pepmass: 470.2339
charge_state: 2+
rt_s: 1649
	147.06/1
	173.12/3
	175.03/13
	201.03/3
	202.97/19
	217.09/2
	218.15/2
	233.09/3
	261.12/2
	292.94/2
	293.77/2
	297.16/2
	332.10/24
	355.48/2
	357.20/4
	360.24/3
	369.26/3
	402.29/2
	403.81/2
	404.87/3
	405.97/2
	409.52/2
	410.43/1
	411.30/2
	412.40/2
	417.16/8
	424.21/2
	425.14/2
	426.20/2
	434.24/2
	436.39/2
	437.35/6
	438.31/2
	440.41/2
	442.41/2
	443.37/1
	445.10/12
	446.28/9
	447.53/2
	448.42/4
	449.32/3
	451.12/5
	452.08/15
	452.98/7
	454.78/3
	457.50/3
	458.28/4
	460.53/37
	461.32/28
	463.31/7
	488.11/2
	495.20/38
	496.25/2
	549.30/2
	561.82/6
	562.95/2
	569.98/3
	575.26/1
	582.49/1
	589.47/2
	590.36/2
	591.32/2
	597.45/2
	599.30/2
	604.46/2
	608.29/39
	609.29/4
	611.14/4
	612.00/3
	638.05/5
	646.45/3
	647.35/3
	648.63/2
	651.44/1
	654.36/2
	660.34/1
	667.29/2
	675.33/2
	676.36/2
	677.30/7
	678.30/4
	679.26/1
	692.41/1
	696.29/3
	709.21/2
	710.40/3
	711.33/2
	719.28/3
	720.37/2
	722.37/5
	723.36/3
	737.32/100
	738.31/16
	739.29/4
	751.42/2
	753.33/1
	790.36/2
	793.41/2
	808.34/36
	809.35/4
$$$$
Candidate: MAEIYNAK (very high, 99%)
Elemental formula: C41H66N10O13S
Error: +0.1 ppm
Explained intensity: 54%
Precursor neutral mass: 938.453 Da
Residues whose order the peaks leave open: Y5-N6, A7-K8
Identified fragments: 495.20 y4, 608.29 y5, 737.32 y6, 808.34 y7, 202.97 b2, 445.10 b4, 722.37 b6, 201.03 y2-NH3, 719.28 y6-H2O, 175.03 a2, 417.16 a4, 332.10 b3 or y3, 496.25 y4 13C, 609.29 y5 13C, 720.37 y6-H2O 13C, 723.36 b6 13C, 738.31 y6 13C, 809.35 y7 13C

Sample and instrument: The proteins had been digested by trypsin. Fragmentation by CID; spectra measured on LTQ Orbitrap Velos. Expect fragment mass errors of up to 0.5 m/z.